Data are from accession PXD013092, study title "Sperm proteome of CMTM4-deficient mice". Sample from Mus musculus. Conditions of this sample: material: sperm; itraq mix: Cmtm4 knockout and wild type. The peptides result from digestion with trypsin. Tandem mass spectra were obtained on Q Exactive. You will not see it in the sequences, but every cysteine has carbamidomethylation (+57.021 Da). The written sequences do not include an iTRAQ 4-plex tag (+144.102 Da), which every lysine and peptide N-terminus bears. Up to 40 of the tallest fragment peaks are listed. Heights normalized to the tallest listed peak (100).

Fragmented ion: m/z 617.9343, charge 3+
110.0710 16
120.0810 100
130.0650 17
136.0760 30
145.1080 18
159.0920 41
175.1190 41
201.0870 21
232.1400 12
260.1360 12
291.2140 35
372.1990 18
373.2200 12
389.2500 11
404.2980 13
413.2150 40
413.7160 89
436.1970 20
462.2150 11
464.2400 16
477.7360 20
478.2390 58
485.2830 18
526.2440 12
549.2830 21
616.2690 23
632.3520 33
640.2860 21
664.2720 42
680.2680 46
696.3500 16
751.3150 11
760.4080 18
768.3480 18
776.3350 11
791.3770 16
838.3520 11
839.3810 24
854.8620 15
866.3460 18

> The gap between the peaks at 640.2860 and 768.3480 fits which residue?
The match is glutamine (Q): gap 128.0620, residue mass 128.0586.

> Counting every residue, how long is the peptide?
14 residues long.

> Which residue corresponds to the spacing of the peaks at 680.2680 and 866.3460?
It works out to 186.0780, which fits tryptophan (W) (residue mass 186.0793).

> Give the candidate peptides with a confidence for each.
AM[+15.9949]DSDWFAQNYMGR (0.98)

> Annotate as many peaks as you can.
120.0810,Imm-F
680.2680,b5
175.1190,y1
159.0920,Imm-W
136.0760,Imm-Y
839.3810,y7
616.2690,b5-64
640.2860,y5
768.3480,y6
145.1080,intact tag
866.3460,b6
232.1400,y2
526.2440,y4
838.3520,a6
751.3150,y6-17

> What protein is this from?
Trifunctional enzyme subunit beta, mitochondrial (Hadhb, Q99JY0), residues 393 to 406.

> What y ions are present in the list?
y1, y2, y4, y5, y6 and y7.

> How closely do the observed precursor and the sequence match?
Theoretical m/z = 617.9352, thus error = -1.5 ppm.